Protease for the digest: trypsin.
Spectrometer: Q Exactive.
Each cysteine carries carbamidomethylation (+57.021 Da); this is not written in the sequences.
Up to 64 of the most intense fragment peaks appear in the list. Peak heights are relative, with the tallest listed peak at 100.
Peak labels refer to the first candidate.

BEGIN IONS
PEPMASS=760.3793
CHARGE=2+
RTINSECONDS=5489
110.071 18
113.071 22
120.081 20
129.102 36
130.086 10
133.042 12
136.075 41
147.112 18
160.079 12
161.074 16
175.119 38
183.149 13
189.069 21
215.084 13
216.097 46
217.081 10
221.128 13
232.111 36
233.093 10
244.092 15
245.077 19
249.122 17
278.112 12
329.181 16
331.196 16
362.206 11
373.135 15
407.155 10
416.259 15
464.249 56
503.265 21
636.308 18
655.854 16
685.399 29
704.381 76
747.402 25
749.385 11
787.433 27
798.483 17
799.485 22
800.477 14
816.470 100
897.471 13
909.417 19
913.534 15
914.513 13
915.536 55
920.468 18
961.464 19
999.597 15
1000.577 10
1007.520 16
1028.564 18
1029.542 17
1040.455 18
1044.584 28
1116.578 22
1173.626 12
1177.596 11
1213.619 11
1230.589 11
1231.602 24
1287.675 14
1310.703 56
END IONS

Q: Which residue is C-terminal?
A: Arginine, R.

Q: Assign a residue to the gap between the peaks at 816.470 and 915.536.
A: Measured gap 99.066 versus residue mass 99.068: a match to valine (V).

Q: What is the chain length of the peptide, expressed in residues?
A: A total of 14 residues.

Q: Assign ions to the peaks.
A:
120.08  immonium F
175.12  y1+
215.08  b2-H2O+
233.09  b2+
373.14  internal NEE
416.26  y4+
816.47  y8+
915.54  y9+
1044.58  y10+
1173.63  y11+
1287.68  y12+

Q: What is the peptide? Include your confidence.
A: MTNEEVGPFVAGLR 99%

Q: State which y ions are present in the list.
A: y1, y4, y8, y9, y10, y11 and y12.